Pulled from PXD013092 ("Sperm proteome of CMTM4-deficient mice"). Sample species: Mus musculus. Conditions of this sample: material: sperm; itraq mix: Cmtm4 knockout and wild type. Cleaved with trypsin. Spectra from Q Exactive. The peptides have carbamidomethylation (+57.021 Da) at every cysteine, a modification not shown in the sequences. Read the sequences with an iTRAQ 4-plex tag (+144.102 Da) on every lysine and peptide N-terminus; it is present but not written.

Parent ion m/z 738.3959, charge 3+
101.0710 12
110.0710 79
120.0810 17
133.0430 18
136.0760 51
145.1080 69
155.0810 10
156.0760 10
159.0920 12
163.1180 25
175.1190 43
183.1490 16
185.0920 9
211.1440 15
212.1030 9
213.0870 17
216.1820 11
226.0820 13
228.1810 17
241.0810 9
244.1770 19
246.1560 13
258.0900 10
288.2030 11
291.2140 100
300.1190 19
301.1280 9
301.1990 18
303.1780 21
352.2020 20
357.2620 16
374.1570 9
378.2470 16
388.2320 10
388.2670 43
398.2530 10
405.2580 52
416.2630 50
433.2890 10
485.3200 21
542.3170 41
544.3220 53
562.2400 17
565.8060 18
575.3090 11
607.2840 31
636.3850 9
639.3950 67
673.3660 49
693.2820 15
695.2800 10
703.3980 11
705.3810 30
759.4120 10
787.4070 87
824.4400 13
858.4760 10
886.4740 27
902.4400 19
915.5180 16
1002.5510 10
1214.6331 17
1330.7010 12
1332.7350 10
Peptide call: ASIQENVLPDSPLYHNK (confidence 99%)
Share of listed intensity explained: 61%; Taxon: Mus musculus; Stretches of unproven order: A1-S2, P9-D10, P12-L13
Assigned peaks: y(1) = 291.21, b(6) = 787.41, imm(H) = 110.07, whole tag = 145.11, b(4) = 544.32, y(2) = 405.26, imm(Y) = 136.08, b(3) = 416.26, b(5) = 673.37, a(3) = 388.27, y(3) = 542.32, y(4) = 705.38, b(7) = 886.47, b(2) = 303.18, internal PDS = 300.12, y(9) = 1214.63, internal PD = 213.09, y(6) = 915.52, internal LP-28 = 183.15, internal LP = 211.14, imm(Q) = 101.07, y(2)-17 = 388.23, a(7) = 858.48, a(6) = 759.41, b(3)-18 = 398.25, y(7) = 1002.55, internal SP = 185.09, internal YH = 301.13